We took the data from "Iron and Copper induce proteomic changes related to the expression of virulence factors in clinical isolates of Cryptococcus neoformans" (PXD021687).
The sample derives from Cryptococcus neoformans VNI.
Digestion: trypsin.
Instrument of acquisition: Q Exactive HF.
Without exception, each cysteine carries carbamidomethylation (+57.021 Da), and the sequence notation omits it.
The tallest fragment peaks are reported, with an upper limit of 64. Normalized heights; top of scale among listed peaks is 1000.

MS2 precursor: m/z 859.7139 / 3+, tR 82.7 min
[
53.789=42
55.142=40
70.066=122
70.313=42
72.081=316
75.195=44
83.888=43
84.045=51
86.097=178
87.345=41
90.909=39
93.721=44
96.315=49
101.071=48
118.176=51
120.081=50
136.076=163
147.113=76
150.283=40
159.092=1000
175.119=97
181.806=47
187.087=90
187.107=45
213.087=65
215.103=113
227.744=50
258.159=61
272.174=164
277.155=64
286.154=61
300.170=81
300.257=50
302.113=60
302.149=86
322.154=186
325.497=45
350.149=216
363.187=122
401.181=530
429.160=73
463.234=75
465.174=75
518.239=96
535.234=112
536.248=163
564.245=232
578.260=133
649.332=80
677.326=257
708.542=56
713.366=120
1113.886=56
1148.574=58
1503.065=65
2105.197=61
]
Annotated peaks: 147.113 -> y1 +K | 363.187 -> y3 +SE | 535.234 -> y5 +GD | 215.103 -> b2 +VD | 401.181 -> b3 +W | 564.245 -> b4 +Y | 677.326 -> b5 +I | 187.107 -> a2 | 536.248 -> a4 | 649.332 -> a5 | 277.155 -> int(YI) | 302.113 -> int(DW) | 322.154 -> int(WY-CO) | 350.149 -> int(WY) | 429.160 -> int(PSED) | 463.234 -> int(WYI) | 465.174 -> int(DWY) | 578.260 -> int(DWYI) | 70.066 -> imm P | 72.081 -> imm V | 84.045 -> imm E-H2O | 86.097 -> imm L/I | 101.071 -> imm Q | 136.076 -> imm Y | 159.092 -> imm W
Ranked matches:
- VDWYIVPSEDEHQSEEVGDSEK	fairly high
Modifications: none
Calculated mass: 2576.1191 Da
Precursor mass error: +0.3 ppm
Source protein: Cytoplasmic protein (CNAG_07741, J9VR39)
Residues: 62-83
Protein's organism: Cryptococcus neoformans
Precursor neutral mass: 2576.120 Da
Order not shown by the fragments: V1-D2, V6-V17, G18-D19, S20-E21